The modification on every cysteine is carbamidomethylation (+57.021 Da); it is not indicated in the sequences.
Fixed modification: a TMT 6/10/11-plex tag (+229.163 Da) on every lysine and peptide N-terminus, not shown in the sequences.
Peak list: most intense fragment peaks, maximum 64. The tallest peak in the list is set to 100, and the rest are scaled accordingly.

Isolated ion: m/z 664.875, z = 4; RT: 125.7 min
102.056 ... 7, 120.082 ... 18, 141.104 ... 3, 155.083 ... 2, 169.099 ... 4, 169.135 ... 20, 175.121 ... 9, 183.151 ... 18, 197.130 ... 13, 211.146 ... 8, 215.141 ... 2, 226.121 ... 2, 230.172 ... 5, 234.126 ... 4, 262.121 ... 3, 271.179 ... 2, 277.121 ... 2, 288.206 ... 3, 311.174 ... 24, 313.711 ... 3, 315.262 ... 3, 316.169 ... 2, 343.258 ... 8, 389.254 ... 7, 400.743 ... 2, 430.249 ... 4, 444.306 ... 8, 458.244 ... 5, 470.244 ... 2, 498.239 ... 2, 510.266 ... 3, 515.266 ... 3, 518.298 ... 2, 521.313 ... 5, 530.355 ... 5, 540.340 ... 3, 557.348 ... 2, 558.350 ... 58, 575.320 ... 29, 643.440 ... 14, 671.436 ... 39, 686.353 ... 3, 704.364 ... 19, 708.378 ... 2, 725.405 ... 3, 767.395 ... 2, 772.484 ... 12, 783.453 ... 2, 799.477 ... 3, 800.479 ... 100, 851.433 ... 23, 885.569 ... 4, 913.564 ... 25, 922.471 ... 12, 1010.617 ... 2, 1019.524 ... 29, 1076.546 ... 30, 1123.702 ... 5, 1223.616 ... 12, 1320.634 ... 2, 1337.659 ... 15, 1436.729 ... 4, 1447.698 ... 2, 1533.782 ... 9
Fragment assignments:
175.121  y1 +R
288.206  y2 +I
389.254  y3 +T
518.298  y4 +E
575.320  y5 +G
704.364  y6 +E
851.433  y7 +F
922.471  y8 +A
1019.524  y9 +P
510.266  y9++
1076.546  y10 +G
1223.616  y11 +F
1337.659  y12 +N
1436.729  y13 +V
1533.782  y14 +P
767.395  y14++
343.258  b1 +L
444.306  b2 +T
558.350  b3 +N
671.436  b4 +I
800.479  b5 +E
913.564  b6 +I
1010.617  b7 +P
1123.702  b8 +I
271.179  y2-NH3
686.353  y6-H2O
1320.634  y12-NH3
540.340  b3-H2O
783.453  b5-NH3
315.262  a1
530.355  a3
643.440  a4
772.484  a5
885.569  a6
141.104  int. PA-CO
155.083  int. GP
169.099  int. PA
169.135  int. PV-CO
183.151  int. IP-CO
197.130  int. PV
211.146  int. IP
215.141  int. TI
226.121  int. GPA
234.126  int. NF-CO
262.121  int. NF
277.121  int. FE
311.174  int. PVN
316.169  int. PAF
458.244  int. PVNF
515.266  int. PVNFG
521.313  int. PIPVN
102.056  immonium E
120.082  immonium F
230.172  whole tag
First choice: LTNIEIPIPVNFGPAFEGETIR
Match confidence: 0.99
Modified residues: only the fixed ones | Molecular formula: C120[13C]4H195N28[15N]O35 | Calculated monoisotopic mass: 2655.4475 Da | Share of listed intensity explained: 96% | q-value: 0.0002 | Protein: CO-methylating acetyl-CoA synthase (Dhaf_2797, B8FXA2) | Position in protein: 310-331 | Precursor neutral mass: 2655.471 Da | Order not shown by the fragments: none

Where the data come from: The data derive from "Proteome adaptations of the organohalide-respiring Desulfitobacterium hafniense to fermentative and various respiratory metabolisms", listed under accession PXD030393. This sample is of Desulfitobacterium hafniense DCB-2 origin. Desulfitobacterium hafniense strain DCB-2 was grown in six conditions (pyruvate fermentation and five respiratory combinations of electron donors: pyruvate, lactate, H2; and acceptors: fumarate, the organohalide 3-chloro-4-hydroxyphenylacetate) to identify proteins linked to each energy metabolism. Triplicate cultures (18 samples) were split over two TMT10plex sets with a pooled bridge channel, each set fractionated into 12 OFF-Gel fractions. Sample details: strain: DCB-2; material: cells; extract: OFF-Gel peptide fraction; fraction: 01. Digestion: trypsin. Precursors were fragmented using HCD; instrument: Orbitrap Fusion Lumos.